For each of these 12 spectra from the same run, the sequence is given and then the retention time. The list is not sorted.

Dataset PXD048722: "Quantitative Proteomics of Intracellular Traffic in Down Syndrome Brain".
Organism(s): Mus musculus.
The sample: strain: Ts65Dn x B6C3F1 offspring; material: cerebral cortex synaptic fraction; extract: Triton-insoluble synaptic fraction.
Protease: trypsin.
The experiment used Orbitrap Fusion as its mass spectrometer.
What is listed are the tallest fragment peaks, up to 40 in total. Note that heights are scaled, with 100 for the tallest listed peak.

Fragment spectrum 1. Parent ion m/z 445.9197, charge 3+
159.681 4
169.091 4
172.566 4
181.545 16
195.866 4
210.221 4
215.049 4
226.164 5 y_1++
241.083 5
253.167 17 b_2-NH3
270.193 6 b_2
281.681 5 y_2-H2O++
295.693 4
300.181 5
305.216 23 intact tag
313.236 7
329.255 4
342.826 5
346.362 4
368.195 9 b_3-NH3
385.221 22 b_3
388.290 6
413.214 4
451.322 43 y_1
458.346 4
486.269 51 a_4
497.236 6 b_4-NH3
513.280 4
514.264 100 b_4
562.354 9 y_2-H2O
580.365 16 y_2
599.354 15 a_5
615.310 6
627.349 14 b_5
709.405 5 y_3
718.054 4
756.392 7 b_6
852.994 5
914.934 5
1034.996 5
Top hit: LRDEIEEK(tmtpro)
Confidence: firm, 99%
Retention time: 41.3 min

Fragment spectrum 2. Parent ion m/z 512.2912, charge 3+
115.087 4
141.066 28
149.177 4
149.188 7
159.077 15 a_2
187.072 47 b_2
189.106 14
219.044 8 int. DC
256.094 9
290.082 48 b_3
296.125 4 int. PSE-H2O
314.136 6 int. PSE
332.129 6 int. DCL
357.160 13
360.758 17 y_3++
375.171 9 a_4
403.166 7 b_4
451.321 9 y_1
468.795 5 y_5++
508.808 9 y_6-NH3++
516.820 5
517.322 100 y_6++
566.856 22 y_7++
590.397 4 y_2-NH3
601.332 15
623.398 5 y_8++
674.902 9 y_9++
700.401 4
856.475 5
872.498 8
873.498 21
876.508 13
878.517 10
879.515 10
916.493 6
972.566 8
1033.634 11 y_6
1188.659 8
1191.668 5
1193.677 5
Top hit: ADCLVPSEIRK(tmtpro)
Confidence: firm, 99%
Retention time: 110.4 min

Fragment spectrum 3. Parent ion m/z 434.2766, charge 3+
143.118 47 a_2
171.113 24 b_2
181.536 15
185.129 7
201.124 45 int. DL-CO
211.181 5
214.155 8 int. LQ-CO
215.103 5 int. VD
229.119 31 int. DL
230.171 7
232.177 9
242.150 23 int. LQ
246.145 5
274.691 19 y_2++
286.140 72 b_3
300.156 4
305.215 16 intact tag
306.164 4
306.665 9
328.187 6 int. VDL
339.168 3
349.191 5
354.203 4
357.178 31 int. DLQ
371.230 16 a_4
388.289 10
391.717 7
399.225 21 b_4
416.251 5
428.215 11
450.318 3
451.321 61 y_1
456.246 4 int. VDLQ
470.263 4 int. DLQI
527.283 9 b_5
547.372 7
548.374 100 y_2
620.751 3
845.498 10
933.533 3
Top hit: AVDLQILPK(tmtpro)
Confidence: firm, 99%
Retention time: 141.3 min

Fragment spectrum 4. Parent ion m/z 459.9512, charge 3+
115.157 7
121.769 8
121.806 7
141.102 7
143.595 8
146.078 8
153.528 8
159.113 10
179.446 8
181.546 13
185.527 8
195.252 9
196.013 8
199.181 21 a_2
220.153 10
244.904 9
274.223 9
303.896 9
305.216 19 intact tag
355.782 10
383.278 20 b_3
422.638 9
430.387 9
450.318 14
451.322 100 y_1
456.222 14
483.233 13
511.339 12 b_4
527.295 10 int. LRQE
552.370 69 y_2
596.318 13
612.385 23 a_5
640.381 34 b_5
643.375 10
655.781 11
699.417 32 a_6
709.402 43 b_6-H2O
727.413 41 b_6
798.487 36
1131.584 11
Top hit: LLRQESVTK(tmtpro)
Confidence: firm, 99%
Retention time: 40.8 min

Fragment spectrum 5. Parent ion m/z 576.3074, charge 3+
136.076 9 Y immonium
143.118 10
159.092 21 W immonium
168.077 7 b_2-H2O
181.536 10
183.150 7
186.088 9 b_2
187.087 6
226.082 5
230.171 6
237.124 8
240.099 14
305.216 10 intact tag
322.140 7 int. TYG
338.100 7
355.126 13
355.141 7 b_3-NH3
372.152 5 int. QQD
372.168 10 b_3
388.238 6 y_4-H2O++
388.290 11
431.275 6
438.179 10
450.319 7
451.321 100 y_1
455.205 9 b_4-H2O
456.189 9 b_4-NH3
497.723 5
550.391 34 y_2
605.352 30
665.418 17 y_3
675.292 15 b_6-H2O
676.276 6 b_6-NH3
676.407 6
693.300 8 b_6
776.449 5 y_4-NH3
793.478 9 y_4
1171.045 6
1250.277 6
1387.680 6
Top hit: QGWTYGIQQDVK(tmtpro)
Confidence: firm, 99%
Retention time: 112.0 min

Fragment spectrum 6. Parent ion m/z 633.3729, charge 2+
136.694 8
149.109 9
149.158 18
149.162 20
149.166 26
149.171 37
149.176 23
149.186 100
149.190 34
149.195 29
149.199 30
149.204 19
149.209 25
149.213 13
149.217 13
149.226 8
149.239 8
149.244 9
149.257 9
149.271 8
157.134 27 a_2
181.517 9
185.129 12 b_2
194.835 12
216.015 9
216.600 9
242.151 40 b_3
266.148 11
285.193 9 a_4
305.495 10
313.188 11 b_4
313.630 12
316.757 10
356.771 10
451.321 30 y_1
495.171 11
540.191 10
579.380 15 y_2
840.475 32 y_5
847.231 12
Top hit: AIGALSSSQK(tmtpro)
Confidence: firm, 99%
Retention time: 57.0 min

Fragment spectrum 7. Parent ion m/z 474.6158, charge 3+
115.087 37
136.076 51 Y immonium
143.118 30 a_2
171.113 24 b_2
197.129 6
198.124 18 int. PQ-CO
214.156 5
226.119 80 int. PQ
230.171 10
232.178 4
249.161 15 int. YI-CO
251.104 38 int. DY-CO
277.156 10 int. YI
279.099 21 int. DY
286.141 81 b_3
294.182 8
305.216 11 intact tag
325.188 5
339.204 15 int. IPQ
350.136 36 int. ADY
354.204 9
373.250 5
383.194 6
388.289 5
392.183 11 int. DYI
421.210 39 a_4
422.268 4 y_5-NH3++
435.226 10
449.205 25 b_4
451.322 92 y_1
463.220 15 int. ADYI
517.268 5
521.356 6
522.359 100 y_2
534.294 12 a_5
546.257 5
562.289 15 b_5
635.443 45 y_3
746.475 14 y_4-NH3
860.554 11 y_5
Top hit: VADYIPQLAK(tmtpro)
Confidence: firm, 99%
Retention time: 126.2 min

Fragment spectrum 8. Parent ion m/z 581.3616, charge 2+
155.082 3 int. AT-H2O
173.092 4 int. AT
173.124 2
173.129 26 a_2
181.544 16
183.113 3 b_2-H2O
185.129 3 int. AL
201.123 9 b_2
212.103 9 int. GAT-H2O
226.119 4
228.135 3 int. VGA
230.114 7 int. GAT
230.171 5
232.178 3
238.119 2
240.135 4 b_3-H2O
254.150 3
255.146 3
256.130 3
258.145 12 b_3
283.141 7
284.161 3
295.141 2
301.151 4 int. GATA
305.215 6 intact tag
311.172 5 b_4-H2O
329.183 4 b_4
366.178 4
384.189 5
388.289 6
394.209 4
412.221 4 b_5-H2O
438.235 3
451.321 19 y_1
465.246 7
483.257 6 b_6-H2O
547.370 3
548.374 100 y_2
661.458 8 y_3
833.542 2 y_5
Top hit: TVGATALPK(tmtpro)
Confidence: firm, 99%
Retention time: 72.7 min

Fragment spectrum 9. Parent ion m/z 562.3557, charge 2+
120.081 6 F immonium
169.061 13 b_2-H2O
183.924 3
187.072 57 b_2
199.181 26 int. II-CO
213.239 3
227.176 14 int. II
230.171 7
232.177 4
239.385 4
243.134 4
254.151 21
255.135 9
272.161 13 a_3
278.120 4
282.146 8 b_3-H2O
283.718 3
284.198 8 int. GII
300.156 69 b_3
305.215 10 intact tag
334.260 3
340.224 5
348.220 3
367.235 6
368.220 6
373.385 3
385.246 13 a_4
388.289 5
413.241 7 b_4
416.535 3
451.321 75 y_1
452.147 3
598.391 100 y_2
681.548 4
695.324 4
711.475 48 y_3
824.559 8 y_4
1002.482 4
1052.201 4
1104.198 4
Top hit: EGIILFK(tmtpro)
Confidence: firm, 98%
Retention time: 150.4 min

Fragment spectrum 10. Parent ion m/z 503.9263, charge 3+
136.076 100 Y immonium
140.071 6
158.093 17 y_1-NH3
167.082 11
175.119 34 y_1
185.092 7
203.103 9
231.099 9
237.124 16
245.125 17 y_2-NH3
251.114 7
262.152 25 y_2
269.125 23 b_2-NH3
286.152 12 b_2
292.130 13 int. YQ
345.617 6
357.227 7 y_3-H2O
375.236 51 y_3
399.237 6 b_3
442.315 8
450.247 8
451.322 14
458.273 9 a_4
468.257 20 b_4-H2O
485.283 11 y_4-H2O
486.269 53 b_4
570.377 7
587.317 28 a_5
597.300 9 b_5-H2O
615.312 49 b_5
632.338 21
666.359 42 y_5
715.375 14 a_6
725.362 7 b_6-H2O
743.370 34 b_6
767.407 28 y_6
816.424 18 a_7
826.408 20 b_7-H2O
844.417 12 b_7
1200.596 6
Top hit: ERISEQTYQLSR
Confidence: firm, 99%
Retention time: 39.1 min

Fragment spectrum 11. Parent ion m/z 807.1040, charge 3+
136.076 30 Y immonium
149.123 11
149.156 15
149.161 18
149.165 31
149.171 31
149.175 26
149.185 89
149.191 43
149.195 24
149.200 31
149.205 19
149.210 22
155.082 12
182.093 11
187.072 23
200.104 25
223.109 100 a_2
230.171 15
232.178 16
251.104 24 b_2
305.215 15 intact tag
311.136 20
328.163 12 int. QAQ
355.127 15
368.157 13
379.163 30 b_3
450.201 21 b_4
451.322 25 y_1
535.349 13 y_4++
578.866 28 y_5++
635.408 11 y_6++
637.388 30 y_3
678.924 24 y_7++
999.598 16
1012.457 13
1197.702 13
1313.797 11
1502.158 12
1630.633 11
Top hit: SYQAQGEGEISLSK(tmtpro)GEK(tmtpro)
Confidence: firm, 99%
Retention time: 85.7 min

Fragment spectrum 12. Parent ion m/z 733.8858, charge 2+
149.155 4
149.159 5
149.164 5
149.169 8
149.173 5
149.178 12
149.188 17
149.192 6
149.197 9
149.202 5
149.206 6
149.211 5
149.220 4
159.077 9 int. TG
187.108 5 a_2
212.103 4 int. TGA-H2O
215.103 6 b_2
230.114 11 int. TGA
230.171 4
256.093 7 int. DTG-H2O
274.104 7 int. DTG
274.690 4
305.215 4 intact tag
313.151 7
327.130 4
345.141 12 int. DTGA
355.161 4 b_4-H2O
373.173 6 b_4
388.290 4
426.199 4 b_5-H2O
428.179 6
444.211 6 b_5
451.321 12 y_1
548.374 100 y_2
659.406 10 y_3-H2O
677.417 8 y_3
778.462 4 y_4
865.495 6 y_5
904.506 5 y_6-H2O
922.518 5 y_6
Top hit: VDTGATGSTEPK(tmtpro)
Confidence: firm, 99%
Retention time: 31.3 min